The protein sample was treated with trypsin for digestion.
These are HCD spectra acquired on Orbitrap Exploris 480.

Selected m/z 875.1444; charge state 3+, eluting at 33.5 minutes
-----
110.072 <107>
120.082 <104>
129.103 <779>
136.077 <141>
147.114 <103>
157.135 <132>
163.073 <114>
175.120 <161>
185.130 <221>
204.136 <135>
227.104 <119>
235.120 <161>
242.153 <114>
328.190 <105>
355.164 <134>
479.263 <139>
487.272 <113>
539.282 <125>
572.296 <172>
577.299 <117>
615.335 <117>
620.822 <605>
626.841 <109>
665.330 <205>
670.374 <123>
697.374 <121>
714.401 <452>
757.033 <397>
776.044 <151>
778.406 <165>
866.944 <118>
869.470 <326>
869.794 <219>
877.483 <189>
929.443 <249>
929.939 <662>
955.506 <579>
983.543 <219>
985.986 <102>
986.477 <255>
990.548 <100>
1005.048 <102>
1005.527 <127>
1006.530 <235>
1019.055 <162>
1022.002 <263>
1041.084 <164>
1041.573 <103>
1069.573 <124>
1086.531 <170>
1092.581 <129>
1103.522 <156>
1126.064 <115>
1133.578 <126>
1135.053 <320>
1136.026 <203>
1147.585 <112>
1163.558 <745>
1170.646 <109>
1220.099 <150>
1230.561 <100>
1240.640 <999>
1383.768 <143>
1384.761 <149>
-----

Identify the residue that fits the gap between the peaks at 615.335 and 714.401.
A residue mass of 99.068, that of valine (V), matches the observed gap of 99.066.

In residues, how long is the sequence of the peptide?
Residue count: 25.

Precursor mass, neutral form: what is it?
2622.411 Da, from (m/z − 1.00728) × 3.

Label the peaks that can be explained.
{"H immonium": 110.072, "F immonium": 120.082, "y(1)-H2O": 129.103, "y(1)": 147.114, "y(2)": 204.136, "y(5)": 479.263, "b(4)": 487.272, "y(11)²⁺": 572.296, "b(5)": 615.335, "y(12)²⁺": 620.822, "b(12)-H2O²⁺": 626.841, "y(7)": 665.330, "b(6)-NH3": 697.374, "b(6)": 714.401, "y(8)": 778.406, "precursor-NH3³⁺": 869.470, "y(9)": 877.483, "y(19)²⁺": 955.506, "y(20)²⁺": 1005.048, "y(10)": 1006.530, "y(12)": 1240.640, "b(13)": 1383.768, "b(13) isotope": 1384.761}

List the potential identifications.
KNMIQVPLSGTTIPHEVIGEFGAGK - 0.90

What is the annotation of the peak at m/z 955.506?
It is y(19)²⁺ at m/z 955.506: the last 19 residues (PLSGTTIPHEVIGEFGAGK), charge 2+.

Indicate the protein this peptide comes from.
Small ribosomal subunit protein uS5 (rpsE, A0A6N7ILV8, Desulfofundulus thermobenzoicus), residues 69 to 93; it is shared, with other genes numbering 1.

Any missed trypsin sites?
Yes, 1: after K1.